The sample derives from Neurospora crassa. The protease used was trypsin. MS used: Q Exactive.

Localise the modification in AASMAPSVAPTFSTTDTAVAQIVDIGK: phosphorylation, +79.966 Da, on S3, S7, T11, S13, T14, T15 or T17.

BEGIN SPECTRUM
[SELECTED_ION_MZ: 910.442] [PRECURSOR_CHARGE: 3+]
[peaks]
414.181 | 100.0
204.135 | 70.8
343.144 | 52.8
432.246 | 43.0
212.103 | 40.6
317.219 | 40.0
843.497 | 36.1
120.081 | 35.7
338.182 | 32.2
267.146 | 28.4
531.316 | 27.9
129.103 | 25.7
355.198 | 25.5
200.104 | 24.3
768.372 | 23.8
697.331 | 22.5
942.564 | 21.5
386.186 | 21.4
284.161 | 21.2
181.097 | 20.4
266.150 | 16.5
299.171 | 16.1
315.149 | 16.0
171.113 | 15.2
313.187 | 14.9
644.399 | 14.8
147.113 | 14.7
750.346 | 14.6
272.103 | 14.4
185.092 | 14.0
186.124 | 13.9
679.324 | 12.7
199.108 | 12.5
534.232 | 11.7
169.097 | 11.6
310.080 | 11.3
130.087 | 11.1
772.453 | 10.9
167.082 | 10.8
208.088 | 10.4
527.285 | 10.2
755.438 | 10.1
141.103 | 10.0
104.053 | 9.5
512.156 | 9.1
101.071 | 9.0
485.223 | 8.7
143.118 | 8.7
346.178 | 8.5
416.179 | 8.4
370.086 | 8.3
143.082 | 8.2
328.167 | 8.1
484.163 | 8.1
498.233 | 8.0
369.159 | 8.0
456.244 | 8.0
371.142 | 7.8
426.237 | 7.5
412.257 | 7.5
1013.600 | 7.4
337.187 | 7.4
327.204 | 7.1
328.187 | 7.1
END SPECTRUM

Localized to S3: AAS(ph)MAPSVAPTFSTTDTAVAQIVDIGK. Modification at S3 explains b3 at 310.080 and b5 at 512.156; modification at S7 does not. Ion evidence (b3 at 310.080 and b5 at 512.156) fits S3, not T11. Supporting ion data: b3 at 310.080 and b5 at 512.156. Fit: S3, not S13.

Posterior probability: 98%
Ion assignments: 101.071 = Imm-Q, 104.053 = Imm-M, 120.081 = Imm-F, 129.103 = y1-H2O, 130.087 = y1-NH3, 141.103 = AP-CO internal, 143.082 = b2, 143.118 = VA-CO internal, 147.113 = y1, 167.082 = PS-H2O internal, 169.097 = AP internal, 171.113 = VA internal, 181.097 = PT-H2O internal, 185.092 = PS internal, 186.124 = y2-H2O, 199.108 = PT internal, 200.104 = AQ internal, 204.135 = y2, 212.103 = b3-H3PO4, 266.150 = PSV-H2O internal, 284.161 = PSV internal, 299.171 = VAQ internal, 310.080 = b3, 313.187 = AQI internal, 317.219 = y3, 328.167 = PTF-H2O internal, 328.187 = IVD internal, 343.144 = b4-H3PO4, 346.178 = PTF internal, 355.198 = APSV internal, 370.086 = AS(ph)M internal, 412.257 = VAQI internal, 414.181 = b5-H3PO4, 432.246 = y4, 456.244 = QIVD internal, 484.163 = a5, 512.156 = b5, 531.316 = y5, 644.399 = y6, 697.331 = b8-H3PO4, 755.438 = y7-NH3, 768.372 = b9-H3PO4, 772.453 = y7, 843.497 = y8, 942.564 = y9, 1013.600 = y10